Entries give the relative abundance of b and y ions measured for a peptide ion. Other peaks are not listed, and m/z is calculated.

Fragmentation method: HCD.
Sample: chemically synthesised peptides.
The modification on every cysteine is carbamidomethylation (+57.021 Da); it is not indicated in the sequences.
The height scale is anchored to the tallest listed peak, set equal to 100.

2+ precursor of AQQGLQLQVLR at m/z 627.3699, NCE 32
```text
[175.119:18] "y1"
[200.103:54] "b2"
[288.203:18] "y2"
[328.162:11] "b3"
[385.183:6] "b4"
[387.271:15] "y3"
[498.267:5] "b5"
[515.330:31] "y4"
[527.822:5] "y9 2+"
[626.326:2] "b6"
[628.414:42] "y5"
[756.473:54] "y6"
[869.557:19] "y7"
[926.578:97] "y8"
[966.537:1] "b9"
[1054.637:100] "y9"
```

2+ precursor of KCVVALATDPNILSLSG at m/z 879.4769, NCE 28
```text
[163.071:19] "y2"
[276.155:12] "y3"
[363.187:14] "y4"
[388.201:7] "b3"
[476.271:15] "y5"
[487.270:24] "b4"
[528.281:7] "b10 2+"
[558.307:25] "b5"
[585.303:52] "b11 2+"
[641.845:100] "b12 2+"
[671.391:85] "b6"
[698.387:20] "b13 2+"
[741.903:24] "b14 2+"
[742.428:47] "b7"
[798.445:6] "b15 2+"
[800.451:22] "y8"
[841.961:11] "b16 2+"
[843.476:27] "b8"
[958.503:77] "b9"
[1087.563:6] "y11"
[1169.598:40] "b11"
[1282.682:24] "b12"
[1395.766:14] "b13"
```

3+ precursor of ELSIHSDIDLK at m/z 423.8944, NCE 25
```text
[147.113:12] "y1"
[188.116:1] "y3 2+"
[243.134:2] "b2"
[244.658:1] "y4 2+"
[260.197:58] "y2"
[345.687:1] "y6 2+"
[375.224:7] "y3"
[414.217:60] "y7 2+"
[470.759:14] "y8 2+"
[488.308:5] "y4"
[514.275:100] "y9 2+"
[570.817:5] "y10 2+"
[603.335:3] "y5"
[690.367:19] "y6"
[782.368:1] "b7"
[827.426:11] "y7"
[1010.479:1] "b9"
```

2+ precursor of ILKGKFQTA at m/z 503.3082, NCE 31
```text
[191.103:20] "y2"
[227.175:17] "b2"
[390.224:43] "y7 2+"
[446.766:31] "y8 2+"
[594.325:5] "y5"
[651.346:53] "y6"
[779.441:100] "y7"
[815.514:5] "b7"
[892.525:18] "y8"
```

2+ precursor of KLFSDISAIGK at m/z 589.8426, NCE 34
```text
[147.113:34] "y1"
[204.134:100] "y2"
[242.186:23] "b2"
[317.218:39] "y3"
[388.255:24] "y4"
[389.255:16] "b3"
[396.219:1] "b7 2+"
[469.253:1] "y9 2+"
[475.287:36] "y5"
[476.287:8] "b4"
[588.372:20] "y6"
[591.314:12] "b5"
[703.398:14] "y7"
[704.398:10] "b6"
[790.430:37] "y8"
[791.430:15] "b7"
[862.467:26] "b8"
[937.499:86] "y9"
[975.551:9] "b9"
[1032.572:4] "b10"
[1050.583:34] "y10"
```